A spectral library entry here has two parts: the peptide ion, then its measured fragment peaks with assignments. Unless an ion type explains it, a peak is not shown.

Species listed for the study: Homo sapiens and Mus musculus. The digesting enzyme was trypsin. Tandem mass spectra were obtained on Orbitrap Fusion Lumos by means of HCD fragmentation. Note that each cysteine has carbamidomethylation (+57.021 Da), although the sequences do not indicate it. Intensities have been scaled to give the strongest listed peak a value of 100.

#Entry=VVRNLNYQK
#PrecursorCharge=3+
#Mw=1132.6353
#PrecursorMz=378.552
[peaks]
(147.113 87) [y(1)]
(171.149 62) [a(2)]
(257.161 33) [y(2)-18]
(258.145 64) [y(2)-17]
(275.172 26) [y(2)]
(292.129 17) [internal YQ]
(355.246 32) [b(3)]
(370.220 24) [internal VRN]
(438.235 40) [y(3)]
(441.293 24) [a(4)]
(452.263 13) [b(4)-17]
(459.743 23) [y(7)-17^2+]
(468.257 45) [y(7)^2+]
(469.289 100) [b(4)]
(483.304 20) [internal VRNL]
(498.279 37) [internal RNLN]
(509.278 58) [y(8)-17^2+]
(517.791 77) [y(8)^2+]
(535.250 19) [y(4)-17]
(552.278 28) [y(4)]
(554.377 18) [a(5)]
(582.374 37) [b(5)]
(696.417 26) [b(6)]
Estimated confidence: 0.99

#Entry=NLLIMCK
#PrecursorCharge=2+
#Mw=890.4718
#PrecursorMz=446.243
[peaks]
(147.113 4) [y(1)]
(199.182 9) [internal LL-28]
(200.140 100) [a(2)]
(211.108 2) [b(2)-17]
(217.138 2) [internal IM-28]
(227.176 9) [internal LL]
(228.135 22) [b(2)]
(245.133 2) [internal IM]
(264.085 2) [internal MC-28]
(289.134 6) [y(2)-18]
(290.118 3) [y(2)-17]
(292.079 11) [internal MC]
(307.145 50) [y(2)]
(323.209 2) [b(3)-18]
(324.193 3) [b(3)-17]
(341.220 15) [b(3)]
(358.217 3) [internal LIM]
(405.164 5) [internal IMC]
(420.175 1) [y(3)-18]
(437.240 1) [prec-18^2+]
(437.733 1) [prec-17^2+]
(438.186 57) [y(3)]
(518.249 3) [internal LIMC]
(551.270 55) [y(4)]
(664.354 80) [y(5)]
(777.439 4) [y(6)]
Estimated confidence: 0.99

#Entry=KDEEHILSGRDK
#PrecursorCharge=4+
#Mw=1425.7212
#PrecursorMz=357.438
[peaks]
(147.113 18) [y(1)]
(227.102 7) [b(2)-17]
(240.134 10) [internal LSG-18]
(258.145 30) [internal LSG]
(281.651 10) [y(5)^2+]
(311.627 9) [b(5)-17^2+]
(338.192 7) [y(6)^2+]
(355.162 7) [b(3)-18]
(378.141 9) [internal EEH-18]
(380.193 8) [internal EHI]
(396.151 6) [internal EEH]
(416.189 8) [internal SGRD]
(463.264 8) [y(8)^2+]
(475.263 17) [y(4)]
(485.188 9) [b(4)-17]
(511.179 21) [internal DEEH]
(527.788 6) [y(9)^2+]
(544.284 6) [y(5)-18]
(545.267 12) [y(5)-17]
(562.294 100) [y(5)]
(622.246 19) [b(5)-17]
(639.273 12) [b(5)]
(657.366 6) [y(6)-18]
(658.355 6) [y(6)-17]
(675.378 50) [y(6)]
(788.462 15) [y(7)]
Estimated confidence: 0.99

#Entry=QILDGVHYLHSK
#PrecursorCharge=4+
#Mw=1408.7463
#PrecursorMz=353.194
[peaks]
(147.113 18) [y(1)]
(201.124 10) [internal LD-28]
(214.155 17) [a(2)]
(216.135 17) [y(2)-18]
(224.140 30) [b(2)-18]
(225.099 17) [internal HS]
(229.119 9) [internal LD]
(234.145 58) [y(2)]
(251.151 15) [internal LH]
(262.142 37) [y(6)^3+]
(273.135 14) [internal HY-28]
(286.140 7) [internal LDG]
(294.157 13) [internal GVH]
(301.130 23) [internal HY]
(314.172 13) [y(8)^3+]
(324.180 8) [y(5)^2+]
(337.224 19) [b(3)-18]
(348.692 10) [prec-18^4+]
(371.204 39) [y(3)]
(373.204 23) [b(7)-18^2+]
(383.704 32) [y(6)-18^2+]
(392.709 100) [y(6)^2+]
(409.184 18) [internal DGVH]
(414.214 32) [internal HYL]
(452.251 23) [b(4)-18]
(454.736 7) [b(8)-18^2+]
(457.220 7) [internal GVHY]
(461.749 8) [y(8)-18^2+]
(466.278 8) [y(4)-18]
(470.754 34) [y(8)^2+]
(484.288 28) [y(4)]
(501.247 7) [internal YLHS]
(509.272 37) [b(5)-18]
(519.261 22) [y(9)-18^2+]
(528.268 49) [y(9)^2+]
(551.273 11) [internal HYLH]
(608.341 15) [b(6)-18]
(629.341 13) [y(5)-18]
(647.351 54) [y(5)]
(766.399 9) [y(6)-18]
(784.410 34) [y(6)]
Estimated confidence: 0.99

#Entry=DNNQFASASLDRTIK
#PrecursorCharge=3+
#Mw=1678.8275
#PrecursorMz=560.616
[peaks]
(147.113 15) [y(1)]
(202.082 7) [a(2)]
(212.067 12) [b(2)-18]
(213.051 12) [b(2)-17]
(230.077 29) [b(2)]
(243.109 13) [internal NQ]
(327.094 18) [b(3)-17]
(344.120 10) [b(3)]
(390.178 5) [internal NQF]
(416.749 12) [y(7)^2+]
(452.267 17) [y(8)^2+]
(455.153 7) [b(4)-17]
(472.180 6) [b(4)]
(495.783 51) [y(9)^2+]
(517.346 13) [y(4)]
(522.297 6) [y(10)-18^2+]
(531.302 100) [y(10)^2+]
(554.942 9) [prec-17^3+]
(595.830 5) [y(11)-18^2+]
(604.836 93) [y(11)^2+]
(632.373 11) [y(5)]
(659.860 13) [y(12)-18^2+]
(660.354 34) [y(12)-17^2+]
(668.865 29) [y(12)^2+]
(717.374 19) [y(13)-17^2+]
(725.887 50) [y(13)^2+]
(745.458 11) [y(6)]
(832.489 28) [y(7)]
(903.526 16) [y(8)]
(990.558 33) [y(9)]
(1061.595 22) [y(10)]
(1208.662 13) [y(11)]
Estimated confidence: 0.99